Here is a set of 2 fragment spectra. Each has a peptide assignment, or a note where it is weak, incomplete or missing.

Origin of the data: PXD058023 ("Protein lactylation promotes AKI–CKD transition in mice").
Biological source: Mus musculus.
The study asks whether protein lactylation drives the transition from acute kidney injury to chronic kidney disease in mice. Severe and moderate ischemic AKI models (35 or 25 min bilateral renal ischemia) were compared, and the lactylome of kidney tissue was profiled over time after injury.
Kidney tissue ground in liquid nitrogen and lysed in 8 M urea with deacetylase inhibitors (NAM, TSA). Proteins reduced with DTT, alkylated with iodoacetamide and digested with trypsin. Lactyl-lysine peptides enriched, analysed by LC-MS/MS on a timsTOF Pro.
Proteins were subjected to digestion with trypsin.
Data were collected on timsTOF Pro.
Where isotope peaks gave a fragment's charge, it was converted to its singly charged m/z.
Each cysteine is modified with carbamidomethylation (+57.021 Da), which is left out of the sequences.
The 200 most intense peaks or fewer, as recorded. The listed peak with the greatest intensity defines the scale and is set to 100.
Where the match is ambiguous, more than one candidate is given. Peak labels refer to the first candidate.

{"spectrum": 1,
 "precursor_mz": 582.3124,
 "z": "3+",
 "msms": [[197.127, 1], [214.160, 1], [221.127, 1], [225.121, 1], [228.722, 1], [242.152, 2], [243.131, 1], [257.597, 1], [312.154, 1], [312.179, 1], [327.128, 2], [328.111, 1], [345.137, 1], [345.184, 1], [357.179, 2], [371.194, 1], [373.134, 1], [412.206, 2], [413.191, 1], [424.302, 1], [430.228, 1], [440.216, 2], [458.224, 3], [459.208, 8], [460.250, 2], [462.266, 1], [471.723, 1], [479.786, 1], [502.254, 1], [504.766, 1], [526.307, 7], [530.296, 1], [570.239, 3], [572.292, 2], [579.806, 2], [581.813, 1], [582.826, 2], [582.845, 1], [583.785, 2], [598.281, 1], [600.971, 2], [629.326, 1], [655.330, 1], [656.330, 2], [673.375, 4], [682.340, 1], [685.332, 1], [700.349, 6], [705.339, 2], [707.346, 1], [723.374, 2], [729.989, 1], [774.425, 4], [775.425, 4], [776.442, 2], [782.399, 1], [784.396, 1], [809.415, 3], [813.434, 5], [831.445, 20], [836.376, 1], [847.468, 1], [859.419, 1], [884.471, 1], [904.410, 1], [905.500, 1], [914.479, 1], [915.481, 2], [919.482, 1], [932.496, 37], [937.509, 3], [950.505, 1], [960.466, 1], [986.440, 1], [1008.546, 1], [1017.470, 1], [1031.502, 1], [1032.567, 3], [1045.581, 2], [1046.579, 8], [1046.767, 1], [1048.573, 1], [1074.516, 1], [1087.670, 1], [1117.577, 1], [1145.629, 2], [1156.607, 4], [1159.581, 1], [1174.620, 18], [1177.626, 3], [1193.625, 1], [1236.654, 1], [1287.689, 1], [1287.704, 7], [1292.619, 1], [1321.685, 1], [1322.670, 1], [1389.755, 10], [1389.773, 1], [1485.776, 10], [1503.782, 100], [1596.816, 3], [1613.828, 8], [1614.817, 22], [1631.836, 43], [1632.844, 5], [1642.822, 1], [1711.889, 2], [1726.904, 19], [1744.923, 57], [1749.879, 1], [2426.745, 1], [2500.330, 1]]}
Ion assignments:
  1503.78 y12+
  1744.92 precursor+
  1631.84 y13+
  932.50 y7+
  1614.82 y13-NH3+
  831.45 y6+
  1174.62 y9+
  1485.78 y12-H2O+
  1613.83 y13-H2O+
  459.21 int(DTIE)
  1287.70 y10+
  526.31 y3+
  700.35 b6+
  1632.84 y13+ isotope
  813.43 b7+
  673.38 y4+
  1156.61 y9-H2O+
  774.43 y5+
  458.22 b4+
  915.48 y7-NH3+
  1045.58 y8+
  357.18 b3+
  440.22 b4-H2O+
  327.13 int(QDT-H2O)
  242.15 b2+
  914.48 b8+
  312.18 y2+
  682.34 b6-H2O+
  430.23 a4+
  345.14 int(QDT)
  225.12 b2-NH3+
  243.13 int(IE)
Best hit: IQDTIEITGTFK(+86.04)HR (prob. 0.90)
Modifications: hydroxyisobutyrylation on K12 | Matched intensity: 75% | Protein's organism: Mus musculus | Precursor neutral mass: 1743.915 Da

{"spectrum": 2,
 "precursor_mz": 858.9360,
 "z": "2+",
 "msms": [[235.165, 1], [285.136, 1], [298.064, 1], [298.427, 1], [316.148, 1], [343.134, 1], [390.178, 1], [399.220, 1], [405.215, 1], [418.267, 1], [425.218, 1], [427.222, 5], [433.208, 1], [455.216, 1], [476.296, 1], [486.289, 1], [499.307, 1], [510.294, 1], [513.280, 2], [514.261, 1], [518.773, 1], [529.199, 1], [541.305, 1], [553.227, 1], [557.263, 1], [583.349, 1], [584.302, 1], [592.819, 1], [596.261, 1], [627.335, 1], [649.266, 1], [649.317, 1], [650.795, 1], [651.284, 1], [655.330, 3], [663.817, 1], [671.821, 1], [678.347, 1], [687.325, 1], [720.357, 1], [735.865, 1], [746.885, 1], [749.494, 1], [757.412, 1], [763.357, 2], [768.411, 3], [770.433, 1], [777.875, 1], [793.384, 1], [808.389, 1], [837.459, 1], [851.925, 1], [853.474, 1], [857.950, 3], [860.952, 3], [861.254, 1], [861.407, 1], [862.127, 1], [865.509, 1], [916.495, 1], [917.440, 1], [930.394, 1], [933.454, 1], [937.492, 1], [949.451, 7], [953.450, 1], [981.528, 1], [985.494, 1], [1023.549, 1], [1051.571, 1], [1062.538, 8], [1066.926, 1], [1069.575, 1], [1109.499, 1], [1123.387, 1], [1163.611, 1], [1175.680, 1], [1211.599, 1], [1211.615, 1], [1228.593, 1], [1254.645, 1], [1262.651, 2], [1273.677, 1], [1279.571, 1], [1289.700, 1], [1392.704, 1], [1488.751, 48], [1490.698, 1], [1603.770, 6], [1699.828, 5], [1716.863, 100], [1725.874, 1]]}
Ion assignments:
  1716.86 precursor+
  1488.75 y12+
  1062.54 y9+
  949.45 y8+
  1603.77 y13+
  768.41 b6+
  655.33 b5+
  763.36 y6+
  1262.65 y10+
  627.34 a5+
  735.87 y12-H2O++
  649.32 y5+
  720.36 b12++
  793.38 y13-H2O++
  425.22 y3+
  455.22 b4+
  937.49 b8-NH3+
Best hit: IDPEK(+72.02)LSVNSHFMK (prob. 0.40)
Precursor neutral mass: 1715.857 Da